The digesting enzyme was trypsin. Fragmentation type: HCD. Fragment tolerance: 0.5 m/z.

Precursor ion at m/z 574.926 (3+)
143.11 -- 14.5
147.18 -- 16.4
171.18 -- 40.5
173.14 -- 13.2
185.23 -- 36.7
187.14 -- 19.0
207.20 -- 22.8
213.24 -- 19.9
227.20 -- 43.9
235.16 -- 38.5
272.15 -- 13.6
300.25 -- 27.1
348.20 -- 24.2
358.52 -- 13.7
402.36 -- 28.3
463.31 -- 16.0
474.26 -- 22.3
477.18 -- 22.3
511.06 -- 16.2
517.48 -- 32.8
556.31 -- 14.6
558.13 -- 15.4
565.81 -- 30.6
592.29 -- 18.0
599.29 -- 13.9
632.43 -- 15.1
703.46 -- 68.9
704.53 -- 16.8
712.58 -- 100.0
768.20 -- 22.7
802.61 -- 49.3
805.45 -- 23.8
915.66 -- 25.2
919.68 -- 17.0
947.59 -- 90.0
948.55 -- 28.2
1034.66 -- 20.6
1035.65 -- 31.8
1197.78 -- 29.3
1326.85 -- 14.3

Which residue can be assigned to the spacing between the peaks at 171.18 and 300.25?
Peak-to-peak difference 129.07; matches glutamate (E), residue mass 129.04.

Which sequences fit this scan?
LGEPEYSPEEC[+57.0215]REK
Confidence in the match: 99%

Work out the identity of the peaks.
147.18  y1
592.29  y4
947.59  y7
474.26  y7^2
1034.66  y8
1197.78  y9
599.29  y9^2
1326.85  y10
712.58  y11^2
805.45  y13^2
171.18  b2
300.25  b3
768.20  y12-18^2
143.11  a2
703.46  y5-18 or y11-18^2
948.55  y7+i

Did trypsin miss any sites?
1 found, after R12.